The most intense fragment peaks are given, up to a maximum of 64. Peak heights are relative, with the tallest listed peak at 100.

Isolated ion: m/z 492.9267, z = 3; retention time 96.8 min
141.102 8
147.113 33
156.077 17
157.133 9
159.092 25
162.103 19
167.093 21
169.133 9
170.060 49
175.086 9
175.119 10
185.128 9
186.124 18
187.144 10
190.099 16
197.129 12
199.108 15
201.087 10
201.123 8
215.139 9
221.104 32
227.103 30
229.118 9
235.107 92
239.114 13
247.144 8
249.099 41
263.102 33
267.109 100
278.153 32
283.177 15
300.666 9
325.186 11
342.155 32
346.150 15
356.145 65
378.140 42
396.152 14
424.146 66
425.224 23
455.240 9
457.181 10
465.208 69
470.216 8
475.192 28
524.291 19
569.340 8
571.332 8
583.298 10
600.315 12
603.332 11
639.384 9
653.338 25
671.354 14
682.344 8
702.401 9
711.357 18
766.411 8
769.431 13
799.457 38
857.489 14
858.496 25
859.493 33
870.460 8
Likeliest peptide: IFH[+57.0215]QQLEVFMK (0.35) / something else (0.65)
Precursor neutral mass: 1475.758 Da
Assigned peaks: y1 = 147.11, y2 = 278.15, y5 = 653.34, y3 = 425.22, y4 = 524.29, b5 = 711.36, b9²⁺ = 600.32, b4 = 583.30, b3 = 455.24, y10²⁺ = 682.34, y6 = 766.41

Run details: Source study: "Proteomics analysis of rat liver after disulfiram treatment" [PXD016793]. Organism of origin: Rattus norvegicus. Recorded for this sample: strain: Sprague-Dawley; material: liver; treatment: none (standard diet alone); dose: 0 mg/kg body weight; medium: standard diet; time: 12 weeks. The protease used was trypsin. Acquired on Q Exactive with HCD.